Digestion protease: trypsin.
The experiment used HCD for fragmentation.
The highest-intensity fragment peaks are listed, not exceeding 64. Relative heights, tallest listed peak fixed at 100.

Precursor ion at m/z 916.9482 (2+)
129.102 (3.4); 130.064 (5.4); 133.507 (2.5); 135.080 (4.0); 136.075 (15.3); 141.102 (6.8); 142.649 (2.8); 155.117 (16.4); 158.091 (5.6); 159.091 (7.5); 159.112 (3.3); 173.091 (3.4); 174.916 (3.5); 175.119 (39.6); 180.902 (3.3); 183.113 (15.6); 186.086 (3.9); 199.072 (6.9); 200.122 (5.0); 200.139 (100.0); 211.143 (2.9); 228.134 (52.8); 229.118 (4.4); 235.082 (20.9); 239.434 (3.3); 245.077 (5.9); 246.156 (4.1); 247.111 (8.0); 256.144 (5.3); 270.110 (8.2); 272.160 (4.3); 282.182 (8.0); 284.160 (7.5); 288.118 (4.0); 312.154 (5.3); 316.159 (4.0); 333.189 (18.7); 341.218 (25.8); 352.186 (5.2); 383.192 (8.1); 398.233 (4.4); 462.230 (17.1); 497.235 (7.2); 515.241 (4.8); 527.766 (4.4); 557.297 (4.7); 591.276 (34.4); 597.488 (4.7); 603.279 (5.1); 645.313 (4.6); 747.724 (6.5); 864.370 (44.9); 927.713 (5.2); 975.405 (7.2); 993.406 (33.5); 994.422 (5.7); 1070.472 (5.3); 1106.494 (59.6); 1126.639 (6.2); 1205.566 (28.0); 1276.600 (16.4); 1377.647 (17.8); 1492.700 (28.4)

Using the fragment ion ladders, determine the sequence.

The 2+ precursor at m/z 916.9482 corresponds to a neutral mass of 1831.882 Da.

The y series is read from the C-terminus and starts from water plus a proton (19.018):
y1 175.119: +156.101 = R
y2 246.156: +71.037 = A
y3 333.189: +87.033 = S
y4 462.230: +129.041 = E
y5 591.276: +129.046 = E
y? 864.370: +273.094 = a gap that could be S + W
y? 993.406: +129.036 = E
y? 1106.494: +113.088 = L/I
y? 1205.566: +99.072 = V
y? 1276.600: +71.034 = A
y? 1377.647: +101.047 = T
MH+ - last y ion: 455.24 = a stretch of undetermined residues

b series (read from the N-terminus; start 1.007, a proton):
b2 228.134: +227.127 = a gap that could be A + R, or L/I + N, or Q + V
b3 341.218: +113.084 = L/I
b5 557.297: +216.079 = a gap that could be C + L/I, or D + T, or E + S

Across the two ladders, b 341.218 to the complement of y 1377.647: 115.03 = D

Result: <227.127>LDTAVLE<273.094>EESAR, incomplete where a mass is shown. Read L as L or I.

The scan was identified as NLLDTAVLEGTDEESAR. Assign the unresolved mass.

NL accounts for the 227.127 gap (calc. 227.127).
GTD accounts for the 273.094 gap (calc. 273.096).
The peptide's calculated mass is 1831.880 Da.

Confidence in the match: very strong
Annotation:
a2 200.14
y10 1106.49
b2 228.13
y8 864.37
y1 175.12
y5 591.28
y9 993.41
y11 1205.57
b3 341.22
y3 333.19
y13 1377.65
y4 462.23
y12 1276.60
int(DTA-H2O) 270.11
y9-H2O 975.41
int(DE) 245.08
y1-NH3 158.09
y11++ 603.28
b5 557.30
int(LD) 229.12
int(TAV) 272.16
y2 246.16
int(DTA) 288.12
y3-NH3 316.16
int(TA) 173.09